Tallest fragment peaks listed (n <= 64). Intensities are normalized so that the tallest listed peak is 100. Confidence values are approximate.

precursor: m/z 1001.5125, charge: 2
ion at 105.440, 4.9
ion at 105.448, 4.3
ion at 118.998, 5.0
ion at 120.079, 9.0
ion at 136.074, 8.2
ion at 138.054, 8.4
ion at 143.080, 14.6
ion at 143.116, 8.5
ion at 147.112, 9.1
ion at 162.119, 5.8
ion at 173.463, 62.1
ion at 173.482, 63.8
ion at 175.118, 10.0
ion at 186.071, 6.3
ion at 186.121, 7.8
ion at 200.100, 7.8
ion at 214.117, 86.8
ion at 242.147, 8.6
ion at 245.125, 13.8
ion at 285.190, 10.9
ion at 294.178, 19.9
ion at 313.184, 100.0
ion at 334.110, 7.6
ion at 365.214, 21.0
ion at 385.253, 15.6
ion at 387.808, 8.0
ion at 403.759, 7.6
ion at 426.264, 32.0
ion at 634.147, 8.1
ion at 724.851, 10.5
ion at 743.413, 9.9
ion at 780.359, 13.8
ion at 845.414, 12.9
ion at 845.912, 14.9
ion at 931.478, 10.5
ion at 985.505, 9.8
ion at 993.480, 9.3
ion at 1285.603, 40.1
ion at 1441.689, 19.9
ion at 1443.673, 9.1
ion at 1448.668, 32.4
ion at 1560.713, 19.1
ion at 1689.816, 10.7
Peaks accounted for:
imm. F 120.079
imm. Y 136.074
b1+ 143.080
y1+ 147.112
a2+ 186.121
b2+ 214.117
int. LQ 242.147
a3+ 285.190
y2+ 294.178
b3+ 313.184
y3+ 365.214
b4+ 426.264
y6+ 743.413
y13-NH3++ 780.359
y14++ 845.414
b15-H2O++ 845.912
y8+ 985.505
y11+ 1285.603
y12+ 1448.668
y14+ 1689.816
Best hit: [+43.0058]-VAVLQYGNENQHQLAFK
Conf.: very likely, 90%
Mods: carbamylation on the N-terminus | Molecular formula: C89H136N26O27 | Precursor mass error: +1.8 ppm | Matched intensity: 59% | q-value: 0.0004 | Protein match: Phosphorylase b kinase regulatory subunit (ROHU_015029, A0A498NR97) | Organism: Labeo rohita | Measured neutral mass: 2001.010 Da

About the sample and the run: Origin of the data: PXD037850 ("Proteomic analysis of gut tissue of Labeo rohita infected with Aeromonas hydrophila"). The sample was sourced from Labeo rohita. Sample details: material: intestine tissue; treatment: vehicle (PBS injection); time: 48 hours post infection. Proteolysis was carried out with trypsin. Acquisition: HCD on Orbitrap Fusion.